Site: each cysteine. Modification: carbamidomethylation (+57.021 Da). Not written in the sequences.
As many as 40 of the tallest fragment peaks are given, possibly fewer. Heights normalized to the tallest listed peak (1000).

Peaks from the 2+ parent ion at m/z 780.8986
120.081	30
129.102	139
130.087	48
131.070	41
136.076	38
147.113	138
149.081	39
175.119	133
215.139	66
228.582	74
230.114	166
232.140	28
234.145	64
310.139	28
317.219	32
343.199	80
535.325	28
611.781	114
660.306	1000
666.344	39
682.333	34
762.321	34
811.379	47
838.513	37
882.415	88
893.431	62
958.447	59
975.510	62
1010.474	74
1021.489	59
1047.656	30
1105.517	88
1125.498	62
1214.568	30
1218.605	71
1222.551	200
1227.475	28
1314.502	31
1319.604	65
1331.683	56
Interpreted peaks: 147.11 -> y1, 234.15 -> y2, 958.45 -> y8, 1105.52 -> y9, 1218.61 -> y10, 1331.68 -> y11, 666.34 -> y11++, 230.11 -> b2, 343.20 -> b3, 1214.57 -> b10, 129.10 -> y1-H2O, 130.09 -> y1-NH3, 120.08 -> F immonium
First choice: TQLLFSHEEELSK (prob. 99%)
Theoretical neutral mass: 1559.7831 Da
Share of listed intensity explained: 28%
Bonds covered: 7 of 12
From protein: A-kinase anchor protein 9 (AKAP9, Q99996)
Protein positions: 627-639
Taxon: Homo sapiens
Measured neutral mass: 1559.783 Da
Stretches of unproven order: T1-Q2, S6-E10
Probable co-eluting peptide: ELPPDQAEYCIAR (2+, m/z 781.37): 175.12 -> y1, 682.33 -> y5, 811.38 -> y6, 882.42 -> y7, 1010.47 -> y8, 1125.50 -> y9, 1222.55 -> y10, 1319.60 -> y11

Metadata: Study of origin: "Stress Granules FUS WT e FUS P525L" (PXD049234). Taxonomy: Homo sapiens. Experimental condition: material: stress granule immunoprecipitate; genotype: FUS P525L; treatment: anti-GFP pull-down (GFP-G3BP1); stress: sodium arsenite 0.5 mM. Peptides were generated by digestion with trypsin. Precursors were fragmented using HCD; instrument: Orbitrap Exploris 480.